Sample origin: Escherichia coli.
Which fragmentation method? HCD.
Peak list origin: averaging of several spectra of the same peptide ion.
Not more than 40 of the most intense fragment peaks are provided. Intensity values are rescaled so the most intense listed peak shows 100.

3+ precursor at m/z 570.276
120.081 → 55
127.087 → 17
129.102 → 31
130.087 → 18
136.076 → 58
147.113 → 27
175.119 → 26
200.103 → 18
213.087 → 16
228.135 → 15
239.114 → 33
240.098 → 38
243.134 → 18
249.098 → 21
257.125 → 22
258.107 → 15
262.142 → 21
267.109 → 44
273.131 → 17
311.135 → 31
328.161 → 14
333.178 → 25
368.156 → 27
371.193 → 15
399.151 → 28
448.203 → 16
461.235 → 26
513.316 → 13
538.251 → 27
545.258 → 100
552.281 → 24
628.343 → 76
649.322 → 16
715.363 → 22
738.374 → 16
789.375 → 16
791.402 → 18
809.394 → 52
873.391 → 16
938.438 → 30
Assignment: RLTAADYEDNVAQDK
Match confidence: almost certain
Molecular formula: C71H113N21O28
Intensity explained: 30%
Source protein: 2-methylcitrate dehydratase (prpD, P77243)
Location: 360-374
Labelled peaks: b2-NH3++ = 127.087; y1-H2O = 129.102; y1-NH3 = 130.087; imm(Y) = 136.076; y1 = 147.113; AAD internal = 258.107; y2 = 262.142; y4 = 461.235; b5 = 513.316; b6 = 628.343; y7 = 789.375; b7 = 791.402